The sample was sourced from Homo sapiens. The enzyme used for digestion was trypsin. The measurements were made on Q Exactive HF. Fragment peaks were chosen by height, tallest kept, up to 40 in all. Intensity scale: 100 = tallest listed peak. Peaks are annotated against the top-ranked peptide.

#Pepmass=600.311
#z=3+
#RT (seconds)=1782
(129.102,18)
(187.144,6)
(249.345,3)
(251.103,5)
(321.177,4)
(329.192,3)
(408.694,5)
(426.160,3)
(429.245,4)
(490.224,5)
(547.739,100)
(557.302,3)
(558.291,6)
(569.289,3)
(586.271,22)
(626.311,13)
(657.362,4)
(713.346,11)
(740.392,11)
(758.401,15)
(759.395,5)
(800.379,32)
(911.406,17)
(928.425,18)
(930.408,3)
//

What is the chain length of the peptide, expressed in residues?
Its length is 18 residues.

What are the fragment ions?
800.38 (y8); 928.43 (y9); 129.10 (y1-18); 911.41 (y9-17); 758.40 (b8); 626.31 (y6); 740.39 (b8-18); 713.35 (y7); 558.29 (b6); 429.25 (b5); 657.36 (b7); 321.18 (y3); 569.29 (y5)

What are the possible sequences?
TGKAAQ(deam)VTIQSSGTFSSK
Confidence: fairly confident, 95%

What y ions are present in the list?
y3, y5, y6, y7, y8 and y9.

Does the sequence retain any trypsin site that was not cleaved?
1: after K3.

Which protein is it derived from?
Alpha-2-macroglobulin (A2M, P01023), residues 1272 to 1289.